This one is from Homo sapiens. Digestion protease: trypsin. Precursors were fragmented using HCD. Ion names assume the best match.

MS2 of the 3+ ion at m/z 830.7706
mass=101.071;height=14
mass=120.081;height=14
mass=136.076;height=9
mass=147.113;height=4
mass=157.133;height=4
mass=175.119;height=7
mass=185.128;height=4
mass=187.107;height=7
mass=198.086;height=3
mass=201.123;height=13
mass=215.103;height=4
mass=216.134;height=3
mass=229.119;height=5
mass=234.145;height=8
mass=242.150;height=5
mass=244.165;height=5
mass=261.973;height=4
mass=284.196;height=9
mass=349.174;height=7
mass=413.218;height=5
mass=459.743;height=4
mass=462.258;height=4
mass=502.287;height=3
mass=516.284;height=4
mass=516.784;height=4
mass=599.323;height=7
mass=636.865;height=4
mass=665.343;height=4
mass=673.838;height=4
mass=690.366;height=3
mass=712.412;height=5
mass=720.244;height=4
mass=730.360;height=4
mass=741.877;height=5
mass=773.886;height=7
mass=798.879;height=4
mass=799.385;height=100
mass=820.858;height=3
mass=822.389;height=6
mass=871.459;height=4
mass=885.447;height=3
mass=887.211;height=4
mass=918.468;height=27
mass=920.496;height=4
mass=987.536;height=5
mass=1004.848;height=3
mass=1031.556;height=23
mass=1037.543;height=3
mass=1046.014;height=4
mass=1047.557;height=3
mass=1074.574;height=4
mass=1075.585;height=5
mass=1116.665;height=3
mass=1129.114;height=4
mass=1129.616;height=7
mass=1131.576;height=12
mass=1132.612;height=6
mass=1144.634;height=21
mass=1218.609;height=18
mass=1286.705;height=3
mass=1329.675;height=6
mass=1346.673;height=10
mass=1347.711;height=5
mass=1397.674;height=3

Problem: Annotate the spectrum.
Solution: 101.071 is imm(Q), 120.081 is imm(F), 147.113 is y1+, 201.123 is a2+, 216.134 is y2-H2O+, 229.119 is b2+, 234.145 is y2+, 242.150 is internal-IQ, 284.196 is internal-LLG, 349.174 is y3+, 459.743 is b8++, 462.258 is y4+, 516.284 is b9++, 516.784 is b9++ iso1, 599.323 is y5+, 673.838 is y12++, 712.412 is y6+, 918.468 is b8+, 987.536 is y8+, 1031.556 is b9+, 1037.543 is y18-H2O++, 1074.574 is y9+, 1075.585 is y9+ iso1, 1131.576 is y10+, 1144.634 is b10+, 1218.609 is y11+, 1346.673 is y12+

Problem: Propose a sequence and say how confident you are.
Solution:
1) DLLGRFTDLIQSGSFQLHLDSK (prob. 99%)